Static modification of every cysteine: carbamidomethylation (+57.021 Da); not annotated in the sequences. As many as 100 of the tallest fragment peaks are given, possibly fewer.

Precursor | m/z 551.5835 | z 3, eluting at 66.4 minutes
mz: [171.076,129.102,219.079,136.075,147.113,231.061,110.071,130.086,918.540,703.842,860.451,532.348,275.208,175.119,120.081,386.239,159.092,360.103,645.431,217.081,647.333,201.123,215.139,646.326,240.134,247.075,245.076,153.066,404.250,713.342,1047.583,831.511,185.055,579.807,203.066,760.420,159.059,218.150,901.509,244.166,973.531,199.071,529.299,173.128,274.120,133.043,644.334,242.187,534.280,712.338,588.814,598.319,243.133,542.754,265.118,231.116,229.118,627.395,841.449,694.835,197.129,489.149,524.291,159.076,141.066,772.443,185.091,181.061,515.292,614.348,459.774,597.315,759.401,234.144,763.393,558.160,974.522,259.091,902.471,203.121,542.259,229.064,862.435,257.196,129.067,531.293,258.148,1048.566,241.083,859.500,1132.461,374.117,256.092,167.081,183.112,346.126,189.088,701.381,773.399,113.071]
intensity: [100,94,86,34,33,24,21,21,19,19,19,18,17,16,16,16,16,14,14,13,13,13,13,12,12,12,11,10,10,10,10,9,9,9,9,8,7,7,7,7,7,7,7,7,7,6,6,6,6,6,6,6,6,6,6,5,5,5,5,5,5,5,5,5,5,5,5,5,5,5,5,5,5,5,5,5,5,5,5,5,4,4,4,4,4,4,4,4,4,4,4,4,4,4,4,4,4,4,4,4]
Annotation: y_1 = 147.11 | y_2 = 275.21 | y_3 = 404.25 | y_4 = 532.35 | y_5 = 645.43 | y_6 = 831.51 | y_7 = 918.54 | y_7++ = 459.77 | y_8 = 1047.58 | y_8++ = 524.29 | y_9++ = 588.81 | y_10++ = 646.33 | y_11++ = 703.84 | b_2 = 247.08 | y_1-H2O = 129.10 | y_1-NH3 = 130.09 | y_2-H2O = 257.20 | y_3-H2O = 386.24 | y_7-NH3 = 901.51 | y_8-H2O++ = 515.29 | y_9-H2O++ = 579.81 | y_11-H2O++ = 694.84 | b_2-H2O = 229.06 | a_2 = 219.08 | internal-EES = 346.13 | internal-DDE = 360.10 | internal-DEE = 374.12 | internal-DDEE = 489.15 | immonium W = 159.09
Assignment: DMDDEESWIKEKK (0.90)
Error: -6.8 ppm | Intensity explained: 44% | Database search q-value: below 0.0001 | Protein match: Spectrin alpha chain, non-erythrocytic 1 (Sptan1, P16546) | Location: 1772-1784 | Organism: Mus musculus | Residues whose order the peaks leave open: D1-M2

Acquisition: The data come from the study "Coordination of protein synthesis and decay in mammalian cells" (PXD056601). The sample was taken from Mus musculus. Proteins were proteolysed with trypsin. The instrument was Orbitrap Exploris 480, and the fragmentation method was HCD.